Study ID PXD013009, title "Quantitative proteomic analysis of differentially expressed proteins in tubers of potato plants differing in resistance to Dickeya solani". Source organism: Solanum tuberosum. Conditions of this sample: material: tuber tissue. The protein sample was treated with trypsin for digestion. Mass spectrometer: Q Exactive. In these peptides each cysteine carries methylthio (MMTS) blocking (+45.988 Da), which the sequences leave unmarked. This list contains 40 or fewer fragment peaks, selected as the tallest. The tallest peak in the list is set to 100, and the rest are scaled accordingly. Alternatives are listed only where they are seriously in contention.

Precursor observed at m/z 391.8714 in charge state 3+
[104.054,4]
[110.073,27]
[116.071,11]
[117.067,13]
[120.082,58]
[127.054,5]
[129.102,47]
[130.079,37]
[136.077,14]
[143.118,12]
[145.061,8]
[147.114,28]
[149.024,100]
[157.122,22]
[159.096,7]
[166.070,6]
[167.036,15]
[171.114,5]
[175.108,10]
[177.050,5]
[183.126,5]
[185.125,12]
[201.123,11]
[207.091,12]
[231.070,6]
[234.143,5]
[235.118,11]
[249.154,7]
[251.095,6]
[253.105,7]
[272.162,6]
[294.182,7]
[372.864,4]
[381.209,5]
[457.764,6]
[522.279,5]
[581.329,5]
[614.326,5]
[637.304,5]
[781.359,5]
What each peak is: 110.07 is imm H, 117.07 is a2+, 120.08 is imm F, 129.10 is y1-H2O+, 145.06 is b2+, 147.11 is y1+, 294.18 is y2+, 372.86 is y9+++, 457.76 is y7++, 522.28 is internal DHLR, 781.36 is b7+
Peptide call: GSDHLRDVFK (99%)
Modified residues: none; Formula: C51H80N16O16; Error: -1.2 ppm; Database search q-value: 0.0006; Protein match: Plant heme peroxidase family profile domain-containing protein (KY290_029941, A0ABQ7UMG5); Position in protein: 137-146; Protein's organism: Solanum tuberosum; Measured neutral mass: 1172.592 Da; Order taken from the database: H4-D7